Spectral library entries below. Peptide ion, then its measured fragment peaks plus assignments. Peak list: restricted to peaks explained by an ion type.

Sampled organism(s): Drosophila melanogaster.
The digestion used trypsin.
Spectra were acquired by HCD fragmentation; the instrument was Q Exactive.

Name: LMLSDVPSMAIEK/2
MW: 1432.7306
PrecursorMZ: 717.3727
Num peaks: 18
102.055 107 imm(E)
104.053 95 imm(M)
129.102 274 y1-H2O
130.086 105 y1-NH3
147.113 172 y1
217.137 999 a2
245.132 666 b2
387.169 283 int. PSMA
389.240 96 y3
415.219 75 int. LSDV
460.277 118 y4
500.252 141 int. PSMAI
629.297 91 int. PSMAIE
775.401 646 y7
874.468 124 y8
989.496 108 y9
1076.529 225 y10
1189.614 157 y11
Assignment confidence: 99%